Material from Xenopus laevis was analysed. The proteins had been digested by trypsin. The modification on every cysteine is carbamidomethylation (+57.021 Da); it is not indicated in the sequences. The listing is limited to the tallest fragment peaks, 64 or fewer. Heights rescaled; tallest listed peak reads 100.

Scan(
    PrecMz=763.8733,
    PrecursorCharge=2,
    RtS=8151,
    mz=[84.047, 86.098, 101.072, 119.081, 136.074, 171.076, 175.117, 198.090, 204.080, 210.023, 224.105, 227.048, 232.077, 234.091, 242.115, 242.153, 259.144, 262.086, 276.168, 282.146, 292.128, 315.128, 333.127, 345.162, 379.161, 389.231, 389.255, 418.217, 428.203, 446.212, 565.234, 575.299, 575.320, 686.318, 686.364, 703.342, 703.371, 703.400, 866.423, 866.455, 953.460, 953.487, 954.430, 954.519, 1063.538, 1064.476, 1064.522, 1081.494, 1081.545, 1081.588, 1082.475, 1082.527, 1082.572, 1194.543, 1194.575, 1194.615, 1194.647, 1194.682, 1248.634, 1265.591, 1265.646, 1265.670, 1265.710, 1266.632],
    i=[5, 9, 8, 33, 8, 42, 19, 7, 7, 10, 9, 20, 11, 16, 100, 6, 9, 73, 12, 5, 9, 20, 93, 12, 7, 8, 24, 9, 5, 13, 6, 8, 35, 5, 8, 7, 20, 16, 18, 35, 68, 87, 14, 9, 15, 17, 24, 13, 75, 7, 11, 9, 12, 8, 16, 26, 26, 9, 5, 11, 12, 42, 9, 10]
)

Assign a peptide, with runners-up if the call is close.
TCALQSYQGEITR, probability 99%

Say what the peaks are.
84.05	immonium E-H2O
86.10	immonium L/I
101.07	immonium Q
136.07	immonium Y
175.12	y_1
204.08	CA-CO internal
232.08	CA internal
234.09	a_2
242.15	LQ internal
259.14	y_2-NH3
262.09	b_2
276.17	y_2
292.13	YQ internal
315.13	QGE internal
333.13	b_3
345.16	CAL internal
379.16	QSY internal
389.26	y_3
418.22	a_4
428.20	b_4-H2O
446.21	b_4
575.32	y_5
686.36	y_6-NH3
703.37	y_6
866.42	y_7
953.46	y_8
1063.54	y_9-H2O
1064.52	y_9-NH3
1081.55	y_9
1194.62	y_10
1248.63	y_11-NH3
1265.65	y_11
1266.63	y_11 13C

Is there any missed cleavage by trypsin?
No.

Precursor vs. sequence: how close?
Using the theoretical m/z of 763.8670, one obtains an error of +8.2 ppm.

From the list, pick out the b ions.
b2, b3 and b4.

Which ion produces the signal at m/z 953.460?
The peak at m/z 953.460 is the ion y_8, which here means the last 8 residues (SYQGEITR), charge 1+.